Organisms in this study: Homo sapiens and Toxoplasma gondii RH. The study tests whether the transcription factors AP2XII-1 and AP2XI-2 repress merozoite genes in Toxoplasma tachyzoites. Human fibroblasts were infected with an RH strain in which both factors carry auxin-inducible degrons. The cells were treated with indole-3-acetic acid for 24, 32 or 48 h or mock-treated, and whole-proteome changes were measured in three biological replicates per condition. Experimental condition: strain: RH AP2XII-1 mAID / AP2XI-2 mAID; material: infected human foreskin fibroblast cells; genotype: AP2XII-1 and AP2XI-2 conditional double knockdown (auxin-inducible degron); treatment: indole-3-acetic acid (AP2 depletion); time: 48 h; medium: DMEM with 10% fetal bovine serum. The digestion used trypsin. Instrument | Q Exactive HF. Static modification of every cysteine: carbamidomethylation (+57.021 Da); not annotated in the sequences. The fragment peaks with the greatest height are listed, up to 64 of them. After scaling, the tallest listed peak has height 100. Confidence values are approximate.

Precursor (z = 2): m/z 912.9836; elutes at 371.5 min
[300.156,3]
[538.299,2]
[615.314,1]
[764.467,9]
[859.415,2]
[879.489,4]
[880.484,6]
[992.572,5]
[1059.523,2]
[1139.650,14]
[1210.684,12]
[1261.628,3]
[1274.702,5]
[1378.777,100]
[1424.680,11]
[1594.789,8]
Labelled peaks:
  538.299 y4
  764.467 y6 +LI
  879.489 y7 +D
  992.572 y8 +L
  1139.650 y9 +F
  1210.684 y10 +A
  1378.777 y12 +PA
  300.156 b3 +DAL
  615.314 PAAFLD internal
Peptide: DALM[Oxidation]PAAFLDLILYSR (confidence 99%)
Modifications: oxidation on M4; Theoretical neutral mass: 1823.9492 Da; Precursor mass error: +1.9 ppm; Bond coverage: 8 of 15; Residues the ladder does not order: D1-L3, P5-A6, L13-R16